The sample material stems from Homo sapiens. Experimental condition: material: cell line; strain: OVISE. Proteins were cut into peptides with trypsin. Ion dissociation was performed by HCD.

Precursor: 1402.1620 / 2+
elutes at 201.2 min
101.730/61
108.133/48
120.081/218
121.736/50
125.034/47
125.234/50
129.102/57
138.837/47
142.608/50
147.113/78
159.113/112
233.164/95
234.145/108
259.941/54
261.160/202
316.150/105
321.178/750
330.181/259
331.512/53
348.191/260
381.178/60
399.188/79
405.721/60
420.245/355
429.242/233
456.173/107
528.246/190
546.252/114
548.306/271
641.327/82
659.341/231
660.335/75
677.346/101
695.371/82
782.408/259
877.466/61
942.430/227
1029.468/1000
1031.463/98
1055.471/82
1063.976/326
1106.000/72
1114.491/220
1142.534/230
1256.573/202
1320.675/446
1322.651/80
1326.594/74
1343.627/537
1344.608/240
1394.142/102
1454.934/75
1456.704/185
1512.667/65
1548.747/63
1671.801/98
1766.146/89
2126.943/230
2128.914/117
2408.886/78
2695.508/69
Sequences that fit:
  FLSVETPENDSQLSNISC(cam)SFQVSSK - 0.99
Mods: carbamidomethylation on C18; Calculated mass: 2802.3018 Da; Error: +2.7 ppm; Intensity explained: 72%; Bonds covered: 18 of 24; Measured neutral mass: 2802.309 Da; Order not fixed by the main ion series: F1-L2, V4-E5, P7-D10, S11-Q12
Matched peaks:
imm F 120.081
y1-H2O 129.102
y1 147.113
a2 233.164
y2 234.145
b2 261.160
internal SVE 316.150
y3 321.178
b3-H2O 330.181
b3 348.191
y4 420.245
b4-H2O 429.242
internal PEND 456.173
y5 548.306
b6-H2O 659.341
b6 677.346
y6 695.371
y7 782.408
y8 942.430
y9 1029.468
y19-NH3 2+ 1055.471
y19 2+ 1063.976
y20-NH3 2+ 1106.000
y20 2+ 1114.491
y10 1142.534
y11 1256.573
y12-NH3 1326.594
y12 1343.627
y13 1456.704
y15 1671.801
y19 2126.943